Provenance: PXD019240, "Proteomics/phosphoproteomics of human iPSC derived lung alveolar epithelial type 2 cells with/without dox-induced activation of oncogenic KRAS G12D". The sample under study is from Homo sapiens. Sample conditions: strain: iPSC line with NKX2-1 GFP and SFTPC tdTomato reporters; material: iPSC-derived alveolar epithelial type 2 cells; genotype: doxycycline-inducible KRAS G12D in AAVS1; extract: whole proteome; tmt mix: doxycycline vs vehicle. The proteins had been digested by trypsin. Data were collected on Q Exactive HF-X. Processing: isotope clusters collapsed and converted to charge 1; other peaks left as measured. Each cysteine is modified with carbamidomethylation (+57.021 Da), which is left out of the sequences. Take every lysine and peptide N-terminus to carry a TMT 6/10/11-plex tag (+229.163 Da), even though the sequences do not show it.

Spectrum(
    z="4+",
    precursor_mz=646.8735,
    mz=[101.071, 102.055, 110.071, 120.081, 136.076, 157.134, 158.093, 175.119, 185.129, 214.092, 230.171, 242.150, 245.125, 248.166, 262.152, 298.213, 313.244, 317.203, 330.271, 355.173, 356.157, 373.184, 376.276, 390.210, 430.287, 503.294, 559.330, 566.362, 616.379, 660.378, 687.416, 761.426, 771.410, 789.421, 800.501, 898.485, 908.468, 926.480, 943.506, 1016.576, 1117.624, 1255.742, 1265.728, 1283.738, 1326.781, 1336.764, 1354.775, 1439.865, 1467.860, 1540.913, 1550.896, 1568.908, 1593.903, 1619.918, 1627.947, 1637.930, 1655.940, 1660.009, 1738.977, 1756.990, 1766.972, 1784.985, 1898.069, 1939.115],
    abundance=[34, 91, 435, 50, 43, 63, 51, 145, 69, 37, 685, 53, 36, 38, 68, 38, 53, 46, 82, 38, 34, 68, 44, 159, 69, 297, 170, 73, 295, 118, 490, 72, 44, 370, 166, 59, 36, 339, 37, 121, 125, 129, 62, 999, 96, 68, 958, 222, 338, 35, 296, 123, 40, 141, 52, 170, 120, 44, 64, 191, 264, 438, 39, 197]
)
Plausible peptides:
#1 SLETEHKALTSEIALLQSR, 99%
PTMs: only the fixed ones
Theoretical neutral mass: 2583.4638 Da
Matched intensity: 91%
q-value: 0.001
Order taken from the database: none
Ion assignments:
b_7	1283.738
b_8	1354.775
whole tag	230.171
y_6	687.416
b_12	1784.985
imm(H)	110.071
b_5	789.421
b_6	926.480
b_9	1467.860
y_4	503.294
b_10-H2O	1550.896
y_5	616.379
b_12-H2O	1766.972
a_9	1439.865
a_12	1756.990
b_11-H2O	1637.930
b_3	559.330
y_7	800.501
y_3	390.210
y_1	175.119
a_7	1255.742
y_10	1117.624
b_10	1568.908
y_9	1016.576
b_11	1655.940
b_4	660.378
a_8	1326.781
imm(E)	102.055
int HKA	566.362
a_5	761.426
b_2	430.287
int AL	185.129
y_2	262.152
y_3-NH3	373.184
b_8-H2O	1336.764
int AL-CO	157.134
b_7-H2O	1265.728
a_6	898.485
int LQ	242.150
a_11	1627.947
y_1-NH3	158.093
b_1	317.203
b_5-H2O	771.410
b_13	1898.069
int IAL	298.213
y_2-NH3	245.125
b_6-H2O	908.468
a_10	1540.913
imm(Q)	101.071